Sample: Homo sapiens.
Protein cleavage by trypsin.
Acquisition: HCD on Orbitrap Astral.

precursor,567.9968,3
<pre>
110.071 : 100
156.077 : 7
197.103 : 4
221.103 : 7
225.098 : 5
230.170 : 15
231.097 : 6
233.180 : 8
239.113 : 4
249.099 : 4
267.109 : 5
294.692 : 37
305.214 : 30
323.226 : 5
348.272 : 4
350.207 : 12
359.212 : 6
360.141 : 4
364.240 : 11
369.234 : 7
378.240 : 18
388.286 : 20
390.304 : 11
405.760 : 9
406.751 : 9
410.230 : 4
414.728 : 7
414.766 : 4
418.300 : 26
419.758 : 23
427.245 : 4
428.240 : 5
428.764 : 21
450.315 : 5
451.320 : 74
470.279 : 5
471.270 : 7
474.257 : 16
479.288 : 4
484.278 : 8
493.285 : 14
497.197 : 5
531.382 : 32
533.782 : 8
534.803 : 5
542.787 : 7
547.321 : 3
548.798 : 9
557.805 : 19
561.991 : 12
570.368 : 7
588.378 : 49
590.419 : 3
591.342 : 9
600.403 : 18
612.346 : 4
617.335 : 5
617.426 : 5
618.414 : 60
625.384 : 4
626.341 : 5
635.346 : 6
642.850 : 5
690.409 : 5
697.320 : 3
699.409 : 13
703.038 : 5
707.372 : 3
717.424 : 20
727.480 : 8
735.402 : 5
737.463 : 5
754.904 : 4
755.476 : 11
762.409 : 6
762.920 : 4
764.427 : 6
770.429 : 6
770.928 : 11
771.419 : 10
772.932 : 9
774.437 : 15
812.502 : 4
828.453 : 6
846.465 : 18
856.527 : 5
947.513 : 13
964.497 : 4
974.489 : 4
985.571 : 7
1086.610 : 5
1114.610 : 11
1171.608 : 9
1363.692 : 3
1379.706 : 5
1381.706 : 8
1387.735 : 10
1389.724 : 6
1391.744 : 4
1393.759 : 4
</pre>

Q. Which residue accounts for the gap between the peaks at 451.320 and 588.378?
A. The residue matching the gap of 137.058 is histidine (H), residue mass 137.059.

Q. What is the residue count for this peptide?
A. It contains 9 residues.

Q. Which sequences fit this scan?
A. [TMTpro]-ILSHTEEHK[TMTpro]
Est. probability: 99%
Next best: none found

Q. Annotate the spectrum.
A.
110.071: immonium H
197.103: int SH-CO
221.103: int HT-H2O
225.098: int SH
231.097: int TE
239.113: int HT
249.099: int EH-H2O
267.109: int EH
294.692: y2++
305.214: whole tag
350.207: y3-H2O++
359.212: y3++
360.141: int TEE
369.234: b4-H2O++
378.240: b4++
390.304: a1+
414.728: y4-H2O++
418.300: b1+
419.758: b5-H2O++
428.764: b5++
451.320: y1+
474.257: y5++
484.278: b6-H2O++
493.285: b6++
497.197: int HTEE
531.382: b2+
533.782: y6-H2O++
542.787: y6++
548.798: b7-H2O++
557.805: b7++
561.991: prec-H2O+++
570.368: y2-H2O+
588.378: y2+
590.419: a3+
600.403: b3-H2O+
617.335: b8-H2O++
618.414: b3+
626.341: b8++
642.850: y8++
699.409: y3-H2O+
717.424: y3+
727.480: a4+
737.463: b4-H2O+
755.476: b4+
828.453: y4-H2O+
846.465: y4+
856.527: b5+
947.513: y5+
985.571: b6+
1086.610: a7+
1114.610: b7+
1171.608: y7+